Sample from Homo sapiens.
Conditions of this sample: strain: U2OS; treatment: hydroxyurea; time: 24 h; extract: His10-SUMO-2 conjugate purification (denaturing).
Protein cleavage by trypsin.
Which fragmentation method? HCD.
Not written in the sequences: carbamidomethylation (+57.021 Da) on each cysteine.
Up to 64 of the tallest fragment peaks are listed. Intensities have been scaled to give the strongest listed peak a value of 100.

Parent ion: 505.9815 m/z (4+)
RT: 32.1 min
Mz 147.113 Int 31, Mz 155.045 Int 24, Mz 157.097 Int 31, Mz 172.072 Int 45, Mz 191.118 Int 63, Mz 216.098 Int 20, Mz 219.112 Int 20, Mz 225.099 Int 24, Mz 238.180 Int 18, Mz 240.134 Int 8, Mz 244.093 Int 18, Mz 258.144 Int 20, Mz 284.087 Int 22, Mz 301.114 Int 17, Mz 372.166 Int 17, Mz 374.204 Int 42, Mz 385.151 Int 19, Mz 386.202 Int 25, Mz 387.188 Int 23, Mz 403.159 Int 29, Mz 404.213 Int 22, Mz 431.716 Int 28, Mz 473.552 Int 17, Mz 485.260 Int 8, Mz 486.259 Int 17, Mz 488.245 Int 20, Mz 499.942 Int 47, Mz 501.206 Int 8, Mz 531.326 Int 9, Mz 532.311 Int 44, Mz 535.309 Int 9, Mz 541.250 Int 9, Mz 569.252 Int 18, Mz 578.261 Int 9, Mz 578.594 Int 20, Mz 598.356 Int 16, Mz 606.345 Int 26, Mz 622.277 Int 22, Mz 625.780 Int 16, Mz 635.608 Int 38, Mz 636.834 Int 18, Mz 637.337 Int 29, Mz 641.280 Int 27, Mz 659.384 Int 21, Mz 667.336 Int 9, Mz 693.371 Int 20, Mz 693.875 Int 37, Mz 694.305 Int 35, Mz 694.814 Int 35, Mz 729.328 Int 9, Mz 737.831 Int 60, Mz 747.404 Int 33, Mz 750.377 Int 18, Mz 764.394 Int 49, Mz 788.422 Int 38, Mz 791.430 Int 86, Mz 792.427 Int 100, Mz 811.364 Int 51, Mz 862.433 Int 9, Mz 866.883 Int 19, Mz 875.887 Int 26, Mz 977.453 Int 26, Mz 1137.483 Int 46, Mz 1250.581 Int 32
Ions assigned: 737.831 y12++; 811.364 y13++; 1137.483 y9; 172.072 GN internal; 532.311 y4; 374.204 y6++; 694.305 y11++; 747.404 y6; 1250.581 y10; 147.113 y1; 157.097 b2; 431.716 y7++; 641.280 y16+++; 977.453 y8; 875.887 y14++; 386.202 y3-H2O; 225.099 SH internal; 387.188 y3-NH3; 622.277 y15+++; 404.213 y3; 258.144 y2-H2O; 216.098 SQ internal; 866.883 y14-H2O++; 244.093 NE internal; 569.252 y9++; 301.114 GNE internal; 372.166 FSH internal; 625.780 y10++; 729.328 y12-NH3++; 541.250 y13+++; 862.433 y7; 501.206 EFSH internal
Candidate: VGNEFSHLCDDSQKQEK
How sure: 99%
Theoretical neutral mass: 2019.8956 Da | Error: +0.6 ppm | Explained intensity: 49% | Source protein: E3 ubiquitin-protein ligase Arkadia (RNF111, Q6ZNA4) | Residues: 60-76 | Organism: Homo sapiens | Neutral mass: 2019.897 Da
Likely also present: KIENLQEQLRDK [z=3] - 531.326 y4; 598.356 b5; 659.384 y5; 788.422 y6